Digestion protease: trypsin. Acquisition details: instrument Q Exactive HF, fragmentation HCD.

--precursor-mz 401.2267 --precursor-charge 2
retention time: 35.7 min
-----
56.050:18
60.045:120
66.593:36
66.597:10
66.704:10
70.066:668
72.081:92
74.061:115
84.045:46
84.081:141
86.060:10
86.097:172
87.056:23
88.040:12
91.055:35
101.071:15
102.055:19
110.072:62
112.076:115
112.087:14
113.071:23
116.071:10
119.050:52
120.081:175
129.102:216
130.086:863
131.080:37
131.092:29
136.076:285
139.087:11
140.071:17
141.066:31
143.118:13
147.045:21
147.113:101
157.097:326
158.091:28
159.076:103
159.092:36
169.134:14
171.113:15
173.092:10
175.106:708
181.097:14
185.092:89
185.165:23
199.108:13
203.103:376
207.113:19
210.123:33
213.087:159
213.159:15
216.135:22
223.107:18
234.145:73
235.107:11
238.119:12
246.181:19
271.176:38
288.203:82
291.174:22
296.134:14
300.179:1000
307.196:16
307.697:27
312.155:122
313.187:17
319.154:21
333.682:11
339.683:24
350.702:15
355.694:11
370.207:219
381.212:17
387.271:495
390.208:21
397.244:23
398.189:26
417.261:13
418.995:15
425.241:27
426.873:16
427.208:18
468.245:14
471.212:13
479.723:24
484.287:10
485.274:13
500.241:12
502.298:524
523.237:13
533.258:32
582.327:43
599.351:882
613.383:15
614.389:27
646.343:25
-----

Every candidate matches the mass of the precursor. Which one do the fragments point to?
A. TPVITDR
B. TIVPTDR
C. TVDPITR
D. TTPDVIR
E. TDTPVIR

D; TTPDVIR. b and y ions matched: 2 for A, 1 for B, 1 for C, 7 for D and 3 for E.

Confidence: firm
Assigned peaks:
imm. P 70.066
imm. V 72.081
a1 74.061
imm. L/I 86.097
imm. D 88.040
imm. R-NH3 112.087
y1-NH3 158.091
internal TP-CO 171.113
a2 175.106
internal TP-H2O 181.097
b2-H2O 185.092
internal VI-CO 185.165
internal TP 199.108
b2 203.103
internal PD 213.087
internal VI 213.159
y2-NH3 271.176
y2 288.203
y5-H2O^2 291.174
y5^2 300.179
internal PDV 312.155
y6^2 350.702
y3 387.271
internal PDVI 425.241
y4-H2O 484.287
y4-NH3 485.274
y4 502.298
y5-NH3 582.327
y5 599.351